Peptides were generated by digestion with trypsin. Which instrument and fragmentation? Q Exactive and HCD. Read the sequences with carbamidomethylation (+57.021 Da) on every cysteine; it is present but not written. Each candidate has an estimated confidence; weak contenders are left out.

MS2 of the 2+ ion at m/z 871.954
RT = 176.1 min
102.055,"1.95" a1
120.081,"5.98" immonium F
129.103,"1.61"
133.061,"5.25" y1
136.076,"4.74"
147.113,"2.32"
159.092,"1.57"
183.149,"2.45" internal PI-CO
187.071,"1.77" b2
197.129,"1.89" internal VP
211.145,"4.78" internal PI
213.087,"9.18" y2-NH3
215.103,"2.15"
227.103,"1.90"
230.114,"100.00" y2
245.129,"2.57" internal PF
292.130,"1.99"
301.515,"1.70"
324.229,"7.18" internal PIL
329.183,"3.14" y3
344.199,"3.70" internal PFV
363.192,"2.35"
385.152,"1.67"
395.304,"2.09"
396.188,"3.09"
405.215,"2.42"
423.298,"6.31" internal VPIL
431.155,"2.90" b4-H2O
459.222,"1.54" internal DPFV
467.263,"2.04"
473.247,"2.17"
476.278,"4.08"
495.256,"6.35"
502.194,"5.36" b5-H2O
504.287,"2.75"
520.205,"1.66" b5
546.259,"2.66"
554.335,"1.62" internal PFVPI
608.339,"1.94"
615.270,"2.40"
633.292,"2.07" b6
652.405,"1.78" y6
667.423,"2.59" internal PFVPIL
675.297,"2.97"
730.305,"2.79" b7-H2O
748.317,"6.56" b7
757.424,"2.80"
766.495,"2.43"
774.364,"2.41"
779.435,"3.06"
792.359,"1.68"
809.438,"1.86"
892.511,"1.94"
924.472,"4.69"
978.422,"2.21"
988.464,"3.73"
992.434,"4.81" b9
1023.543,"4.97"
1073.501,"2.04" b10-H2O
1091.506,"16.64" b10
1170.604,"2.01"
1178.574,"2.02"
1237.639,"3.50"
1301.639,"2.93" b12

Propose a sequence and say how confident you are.
EGFDALDPFVPILVPN (confidence 99%)

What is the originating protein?
Small ribosomal subunit protein mS29 (DAP3, A0A8V1ADP8, Gallus gallus), residues 344 to 359.

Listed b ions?
b2, b5, b6, b7, b9, b10 and b12.